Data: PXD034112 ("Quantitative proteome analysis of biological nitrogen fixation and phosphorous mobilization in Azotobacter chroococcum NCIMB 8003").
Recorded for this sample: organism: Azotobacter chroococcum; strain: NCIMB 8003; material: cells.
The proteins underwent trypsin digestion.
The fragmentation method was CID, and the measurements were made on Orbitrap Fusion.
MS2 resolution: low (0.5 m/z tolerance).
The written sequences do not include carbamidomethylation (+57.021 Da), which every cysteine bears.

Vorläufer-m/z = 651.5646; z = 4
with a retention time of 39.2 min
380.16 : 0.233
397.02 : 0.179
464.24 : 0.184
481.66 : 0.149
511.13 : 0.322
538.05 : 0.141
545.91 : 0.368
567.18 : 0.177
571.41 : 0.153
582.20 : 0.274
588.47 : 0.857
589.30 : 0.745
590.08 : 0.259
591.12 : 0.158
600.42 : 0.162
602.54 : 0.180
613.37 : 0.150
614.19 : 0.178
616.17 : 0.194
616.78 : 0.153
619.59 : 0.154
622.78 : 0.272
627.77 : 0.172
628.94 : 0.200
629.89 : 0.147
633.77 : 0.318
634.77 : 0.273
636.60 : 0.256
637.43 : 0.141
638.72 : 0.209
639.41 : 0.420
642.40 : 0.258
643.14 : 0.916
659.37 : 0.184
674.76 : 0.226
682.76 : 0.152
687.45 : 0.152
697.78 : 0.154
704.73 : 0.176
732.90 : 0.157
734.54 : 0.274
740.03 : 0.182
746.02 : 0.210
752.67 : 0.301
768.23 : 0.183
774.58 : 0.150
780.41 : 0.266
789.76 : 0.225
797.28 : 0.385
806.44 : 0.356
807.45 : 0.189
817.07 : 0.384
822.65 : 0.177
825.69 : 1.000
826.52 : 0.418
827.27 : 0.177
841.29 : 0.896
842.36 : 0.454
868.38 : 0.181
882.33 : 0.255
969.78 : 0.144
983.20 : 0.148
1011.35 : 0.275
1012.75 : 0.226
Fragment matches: b3 (380.16) | b4 (511.13) | b15(3+) (545.91) | b5 (582.20) | y16(3+) or y6 (588.47) | y7 (659.37) | y14(2+) (797.28) | y8 (806.44) | y8 M+1 (807.45) | y15(2+) (825.69) | b8 (841.29) | b8 M+1 (842.36) | y18(2+) (983.20) | b10 (1011.35)
Top candidate: HQNMAGSDIGDNHKEYFAGEAALK (near certain, 99%)
PTMs: none | Formula: C111H167N33O38S | Precursor error: +16.2 ppm | Intensity explained: 34% | Bonds covered: 10 of 23 | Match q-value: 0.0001 | Neutral mass: 2602.229 Da